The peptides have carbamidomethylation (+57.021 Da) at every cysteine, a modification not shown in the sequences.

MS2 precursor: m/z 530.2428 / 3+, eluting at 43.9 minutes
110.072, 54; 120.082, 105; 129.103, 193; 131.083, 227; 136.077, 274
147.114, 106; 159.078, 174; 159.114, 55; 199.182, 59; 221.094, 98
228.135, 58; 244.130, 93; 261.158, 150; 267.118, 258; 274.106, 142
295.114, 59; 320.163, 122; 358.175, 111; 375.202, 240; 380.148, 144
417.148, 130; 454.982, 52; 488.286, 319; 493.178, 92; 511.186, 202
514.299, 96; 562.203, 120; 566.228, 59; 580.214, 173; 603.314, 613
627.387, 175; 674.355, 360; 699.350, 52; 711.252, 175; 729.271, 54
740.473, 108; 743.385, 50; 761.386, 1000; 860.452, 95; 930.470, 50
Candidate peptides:
1. MYTDMSVSADLNNK: secure
Theoretical neutral mass: 1587.6909 Da
Mass error: +9.9 ppm
Source protein: Cullin-2 (CUL2, Q13617)
Protein positions: 476-489
Species: Homo sapiens
Annotation:
147.11 → y1
261.16 → y2
131.08 → y2(2+)
375.20 → y3
488.29 → y4
603.31 → y5
674.36 → y6
761.39 → y7
860.45 → y8
295.11 → b2
511.19 → b4
729.27 → b6
129.10 → y1-H2O
244.13 → y2-NH3
358.18 → y3-NH3
930.47 → y9-NH3
493.18 → b4-H2O
711.25 → b6-H2O
267.12 → a2
159.08 → int. SA
228.14 → int. LN
274.11 → int. SAD
380.15 → int. YTD
136.08 → imm Y

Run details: Sample species: Homo sapiens. Proteins were digested with trypsin. The peptide ions were fragmented by HCD.